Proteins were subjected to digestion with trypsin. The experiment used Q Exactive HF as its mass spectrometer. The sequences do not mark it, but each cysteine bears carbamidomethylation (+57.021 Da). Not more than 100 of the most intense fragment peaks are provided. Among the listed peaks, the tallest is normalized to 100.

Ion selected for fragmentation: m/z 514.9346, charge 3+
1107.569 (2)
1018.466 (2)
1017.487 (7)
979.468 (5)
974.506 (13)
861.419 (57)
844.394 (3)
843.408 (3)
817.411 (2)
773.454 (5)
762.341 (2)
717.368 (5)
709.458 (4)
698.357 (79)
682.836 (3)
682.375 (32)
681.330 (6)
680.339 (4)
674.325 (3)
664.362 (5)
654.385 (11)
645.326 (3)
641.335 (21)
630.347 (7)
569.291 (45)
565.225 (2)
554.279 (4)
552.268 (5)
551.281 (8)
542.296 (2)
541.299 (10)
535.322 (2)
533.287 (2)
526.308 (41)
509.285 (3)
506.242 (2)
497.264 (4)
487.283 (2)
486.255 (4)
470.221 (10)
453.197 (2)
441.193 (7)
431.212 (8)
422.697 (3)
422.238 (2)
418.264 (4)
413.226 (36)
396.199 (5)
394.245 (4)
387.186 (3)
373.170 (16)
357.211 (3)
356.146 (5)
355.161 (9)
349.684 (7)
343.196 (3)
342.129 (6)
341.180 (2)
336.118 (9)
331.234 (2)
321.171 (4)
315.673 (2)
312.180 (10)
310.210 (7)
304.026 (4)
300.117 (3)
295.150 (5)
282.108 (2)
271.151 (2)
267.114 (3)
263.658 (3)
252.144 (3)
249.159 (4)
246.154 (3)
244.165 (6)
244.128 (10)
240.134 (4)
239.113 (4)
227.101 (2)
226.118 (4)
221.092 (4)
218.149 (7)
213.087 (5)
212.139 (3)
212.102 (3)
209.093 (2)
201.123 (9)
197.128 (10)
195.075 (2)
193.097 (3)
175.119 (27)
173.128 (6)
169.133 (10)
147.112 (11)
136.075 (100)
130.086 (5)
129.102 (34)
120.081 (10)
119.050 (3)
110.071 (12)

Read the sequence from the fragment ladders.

Precursor at m/z 514.9346 and 3+, hence neutral mass 1541.782 Da.

Reading the y ions from the C-terminus, with water plus a proton (19.018) as the start:
y1 175.119: +156.101 = R
y2 312.180: +137.061 = H
y3 413.226: +101.046 = T
y4 526.308: +113.082 = L/I
y5 641.335: +115.027 = D
y6 698.357: +57.022 = G
y7 861.419: +163.062 = Y
y8 974.506: +113.087 = L/I
Gap from the last y ion to MH+: 568.28 = unidentified residues

b series, read from the N-terminus, beginning at a proton (1.007):
b2 244.128: +243.121 = a mass that would fit D + K, or G + W, or R + S
b3 373.170: +129.042 = E
b4 470.221: +97.051 = P
b5 569.291: +99.070 = V
b6 682.375: +113.084 = L/I
b ion 1017.487: +335.112 = unidentified residues

The steps fix [243.121 Da]EPVLYGDLTHR, where a mass stands for residues that they leave open. I and L are not distinguished.

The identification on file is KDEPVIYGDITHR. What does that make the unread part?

KD weighs 243.122, for the gap of 243.121.
Its calculated mass is 1541.784 Da, and the precursor gives 1541.782.

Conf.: secure, 99%
Peak annotations:
- immonium H, 110.071
- immonium Y, 136.075
- PV-28 internal, 169.133
- y1, 175.119
- YG-28 internal, 193.097
- PV internal, 197.128
- YG internal, 221.092
- b2-18, 226.118
- b2-17, 227.101
- TH internal, 239.113
- b2, 244.128
- y4^2, 263.658
- y2-17, 295.150
- PVI internal, 310.210
- y2, 312.180
- y5^2, 321.171
- YGD internal, 336.118
- DEP internal, 342.129
- y6^2, 349.684
- b3-18, 355.161
- b3-17, 356.146
- b3, 373.170
- GDIT internal, 387.186
- y3-17, 396.199
- y3, 413.226
- y7-17^2, 422.697
- y7^2, 431.212
- b4-17, 453.197
- b4, 470.221
- y4-17, 509.285
- y4, 526.308
- a5, 541.299
- b5-18, 551.281
- b5-17, 552.268
- b5, 569.291
- y5, 641.335
- PVIYGD internal, 645.326
- a6, 654.385
- b6-18, 664.362
- y6-18, 680.339
- y6-17, 681.330
- b6, 682.375
- y6, 698.357
- y7-18, 843.408
- y7-17, 844.394
- y7, 861.419
- y8, 974.506
- b9, 1017.487